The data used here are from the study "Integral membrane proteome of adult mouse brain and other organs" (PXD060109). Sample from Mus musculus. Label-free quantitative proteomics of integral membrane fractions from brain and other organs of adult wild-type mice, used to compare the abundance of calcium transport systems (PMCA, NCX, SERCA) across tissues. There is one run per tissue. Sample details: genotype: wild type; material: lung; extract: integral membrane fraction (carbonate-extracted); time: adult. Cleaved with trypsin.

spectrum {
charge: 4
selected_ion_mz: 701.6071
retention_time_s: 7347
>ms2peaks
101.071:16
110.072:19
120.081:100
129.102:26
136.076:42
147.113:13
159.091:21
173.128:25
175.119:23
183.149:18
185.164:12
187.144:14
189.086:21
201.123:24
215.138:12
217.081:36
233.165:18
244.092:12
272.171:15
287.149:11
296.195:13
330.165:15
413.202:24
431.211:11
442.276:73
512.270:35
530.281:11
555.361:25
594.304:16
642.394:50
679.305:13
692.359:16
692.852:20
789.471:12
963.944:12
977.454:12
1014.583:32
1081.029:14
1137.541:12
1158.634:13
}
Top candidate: SELTVIPTQGGTHPTFSC[Propionamide]SFSLGLPR
P(correct): 35%
Fragment ions:
| m/z | ion |
|---|---|
| 101.071 | immonium Q |
| 110.072 | immonium H |
| 120.081 | immonium F |
| 173.128 | int TV-CO |
| 175.119 | y1 |
| 187.144 | int LT-CO |
| 189.086 | a2 |
| 201.123 | int TV |
| 215.138 | int LT |
| 217.081 | b2 |
| 272.171 | y2 |
| 330.165 | b3 |
| 413.202 | b4-H2O |
| 431.211 | b4 |
| 442.276 | y4 |
| 512.270 | b5-H2O |
| 530.281 | b5 |
| 555.361 | y5 |
| 642.394 | y6 |
| 789.471 | y7 |
| 1081.029 | y20(2+) |